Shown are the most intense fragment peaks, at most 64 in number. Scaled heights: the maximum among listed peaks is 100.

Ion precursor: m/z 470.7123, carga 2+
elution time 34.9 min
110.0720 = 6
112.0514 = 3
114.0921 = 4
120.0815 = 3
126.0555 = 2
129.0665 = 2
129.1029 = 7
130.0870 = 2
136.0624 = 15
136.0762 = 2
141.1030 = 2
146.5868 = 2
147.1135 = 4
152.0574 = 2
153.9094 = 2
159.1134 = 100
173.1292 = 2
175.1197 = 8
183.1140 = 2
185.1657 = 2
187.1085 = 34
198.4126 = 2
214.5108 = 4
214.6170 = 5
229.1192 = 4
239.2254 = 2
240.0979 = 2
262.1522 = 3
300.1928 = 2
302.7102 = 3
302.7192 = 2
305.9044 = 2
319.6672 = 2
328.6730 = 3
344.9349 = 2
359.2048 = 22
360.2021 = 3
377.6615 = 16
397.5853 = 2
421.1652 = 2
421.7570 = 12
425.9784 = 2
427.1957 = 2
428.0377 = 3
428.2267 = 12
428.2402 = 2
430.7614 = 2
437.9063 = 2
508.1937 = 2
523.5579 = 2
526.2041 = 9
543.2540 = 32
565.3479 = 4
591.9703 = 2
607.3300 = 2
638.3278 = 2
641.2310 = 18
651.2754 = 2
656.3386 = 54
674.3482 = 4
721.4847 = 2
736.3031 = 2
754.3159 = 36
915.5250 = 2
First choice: SVLDS[Phospho]PSR (confidence 99%)
Modifications: phosphorylation on S5
Formula: C35H62N11O17P
Theoretical neutral mass: 939.4063 Da
Mass error: +4.0 ppm
Intensity explained: 73%
Cleavages seen: 7 of 7
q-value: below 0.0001
Stretches of unproven order: none
Fragment ions: 175.1197 is y1, 262.1522 is y2, 359.2048 is y3, 526.2041 is y4, 641.2310 is y5, 754.3159 is y6, 377.6615 is y6++, 427.1957 is y7++, 187.1085 is b2, 300.1928 is b3, 428.2267 is y4-H3PO4, 508.1937 is y4-H2O, 214.6170 is y4-H3PO4++, 543.2540 is y5-H3PO4, 656.3386 is y6-H3PO4, 736.3031 is y6-H2O, 328.6730 is y6-H3PO4++, 159.1134 is a2, 229.1192 is int LD

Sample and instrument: Sample source (organism): Homo sapiens. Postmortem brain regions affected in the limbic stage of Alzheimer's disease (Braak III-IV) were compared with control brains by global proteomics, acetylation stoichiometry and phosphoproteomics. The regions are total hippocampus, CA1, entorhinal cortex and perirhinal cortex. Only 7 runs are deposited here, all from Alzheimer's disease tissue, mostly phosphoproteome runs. Conditions of this sample: material: brain tissue, perirhinal cortex; clinical group: Alzheimer's disease (Braak stage III-IV); extract: Fe(III)-IMAC phosphopeptide enrichment. Enzyme: trypsin. The mass spectrometer used was Q Exactive HF, with HCD as the fragmentation method.